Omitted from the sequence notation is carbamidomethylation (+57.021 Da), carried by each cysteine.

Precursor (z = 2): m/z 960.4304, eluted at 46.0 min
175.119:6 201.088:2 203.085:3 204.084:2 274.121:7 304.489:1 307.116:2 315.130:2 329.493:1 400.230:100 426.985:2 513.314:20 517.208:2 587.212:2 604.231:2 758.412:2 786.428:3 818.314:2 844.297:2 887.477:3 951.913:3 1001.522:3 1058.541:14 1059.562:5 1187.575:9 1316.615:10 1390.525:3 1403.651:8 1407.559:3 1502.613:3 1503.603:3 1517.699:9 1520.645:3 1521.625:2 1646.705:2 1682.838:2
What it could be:
#1 MAAENSEEGNTCIIPQR	very high, 99%
Theoretical neutral mass: 1918.8513 Da; Mass error: -2.6 ppm; Order taken from the database: M1-A2, C12-I13, P15-Q16
Annotation:
175.119 y1
201.088 int AE
203.085 b2
274.121 b3
315.130 int AEN
400.230 y3
513.314 y4
517.208 b5
587.212 b6-NH3
786.428 y6
887.477 y7
951.913 precursor-NH3²⁺
1001.522 y8
1058.541 y9
1187.575 y10
1316.615 y11
1390.525 b13-NH3
1403.651 y12
1407.559 b13
1502.613 b14-H2O
1503.603 b14-NH3
1517.699 y13
1520.645 b14

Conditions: The biological material was derived from Homo sapiens. The technique used to fragment the peptides was HCD.